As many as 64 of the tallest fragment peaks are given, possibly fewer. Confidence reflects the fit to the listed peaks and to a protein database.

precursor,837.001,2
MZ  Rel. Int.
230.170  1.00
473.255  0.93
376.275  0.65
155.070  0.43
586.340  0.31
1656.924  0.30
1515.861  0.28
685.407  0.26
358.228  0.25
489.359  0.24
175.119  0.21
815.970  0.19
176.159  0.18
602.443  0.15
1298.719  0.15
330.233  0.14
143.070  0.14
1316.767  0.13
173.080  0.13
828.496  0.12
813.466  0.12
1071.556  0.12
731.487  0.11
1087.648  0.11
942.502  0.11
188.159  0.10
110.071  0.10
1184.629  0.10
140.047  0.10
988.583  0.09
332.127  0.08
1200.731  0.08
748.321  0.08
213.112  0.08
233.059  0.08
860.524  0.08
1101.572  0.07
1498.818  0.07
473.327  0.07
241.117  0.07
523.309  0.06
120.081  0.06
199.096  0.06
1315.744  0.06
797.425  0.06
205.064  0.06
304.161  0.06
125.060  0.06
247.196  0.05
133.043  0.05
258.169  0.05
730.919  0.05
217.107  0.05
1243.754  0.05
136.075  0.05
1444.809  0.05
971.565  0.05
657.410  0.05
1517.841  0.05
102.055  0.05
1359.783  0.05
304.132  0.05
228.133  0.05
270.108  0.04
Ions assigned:
mz,ion
376.275,y1
489.359,y2
602.443,y3
731.487,y4
860.524,y5
988.583,y6
1087.648,y7
1200.731,y8
358.228,b1
473.255,b2
586.340,b3
685.407,b4
813.466,b5
942.502,b6
1071.556,b7
1184.629,b8
971.565,y6-NH3
1298.719,y9-NH3
330.233,a1
657.410,a4
828.496,precursor-NH3^2
228.133,int(VQ)
102.055,Imm-E
230.170,intact tag
Proposed peptide: (tmt)-QDIVQEELLK(tmt) (99%)
Modifications: a TMT 6/10/11-plex tag on the N-terminus and a TMT 6/10/11-plex tag on K10 | Matched intensity: 57% | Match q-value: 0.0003 | Protein's organism: Nematostella vectensis | Stretches of unproven order: none

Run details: The sample analysed here came from Nematostella vectensis. Sample conditions: material: decellularized mesoglea (extracellular matrix). Protein cleavage by trypsin. Which instrument? Q Exactive.